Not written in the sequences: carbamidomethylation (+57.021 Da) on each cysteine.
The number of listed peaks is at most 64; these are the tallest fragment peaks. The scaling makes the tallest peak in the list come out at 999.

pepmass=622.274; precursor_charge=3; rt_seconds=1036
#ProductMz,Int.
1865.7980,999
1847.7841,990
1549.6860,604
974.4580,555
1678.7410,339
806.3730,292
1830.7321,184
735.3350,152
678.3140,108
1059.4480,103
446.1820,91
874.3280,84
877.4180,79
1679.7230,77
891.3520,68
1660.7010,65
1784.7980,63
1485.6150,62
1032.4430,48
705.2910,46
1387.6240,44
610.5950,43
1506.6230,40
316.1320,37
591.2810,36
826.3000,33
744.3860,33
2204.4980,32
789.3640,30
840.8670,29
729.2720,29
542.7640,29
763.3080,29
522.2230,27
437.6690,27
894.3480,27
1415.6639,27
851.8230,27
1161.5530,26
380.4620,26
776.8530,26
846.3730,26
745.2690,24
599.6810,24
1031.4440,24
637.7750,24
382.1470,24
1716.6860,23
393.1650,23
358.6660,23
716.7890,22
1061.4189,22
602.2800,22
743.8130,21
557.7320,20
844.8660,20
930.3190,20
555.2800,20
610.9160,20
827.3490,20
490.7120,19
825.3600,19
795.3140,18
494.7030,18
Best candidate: WEYM(ox)HQPAAGSWEEK
ID confidence: secure
PTMs: oxidation on M4; Elemental formula: C84H113N21O26S; Share of listed intensity explained: 46%; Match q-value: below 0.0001; Measured neutral mass: 1863.800 Da
Annotated peaks: 1549.6860 (y13), 974.4580 (y9), 1678.7410 (y14), 806.3730 (y7), 735.3350 (y6), 678.3140 (y5), 1059.4480 (b8), 446.1820 (b6 2+), 874.3280 (b6-NH3), 877.4180 (y8), 891.3520 (b6), 1660.7010 (y14-H2O), 316.1320 (b2), 591.2810 (y4), 542.7640 (y10-H2O 2+), 437.6690 (b6-NH3 2+), 745.2690 (b5-H2O), 1031.4440 (a8), 637.7750 (b11 2+), 382.1470 (b5 2+), 827.3490 (b6-CH4SO), 795.3140 (b13 2+), 494.7030 (b7 2+)

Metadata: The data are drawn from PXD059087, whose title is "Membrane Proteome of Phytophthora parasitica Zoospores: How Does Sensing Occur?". The sample originates from Phytophthora nicotianae. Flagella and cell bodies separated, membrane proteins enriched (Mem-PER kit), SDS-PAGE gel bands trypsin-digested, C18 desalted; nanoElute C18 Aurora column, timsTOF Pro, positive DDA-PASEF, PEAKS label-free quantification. The sample: material: zoospore flagella membrane fraction; time: zoospore stage; medium: V8 liquid medium, then 2% water agar for 7 days, zoospores released in water; extract: membrane-enriched (Mem-PER), SDS-PAGE gel band in-gel tryptic digest. Protease for the digest: trypsin. Analysis was carried out on timsTOF Pro.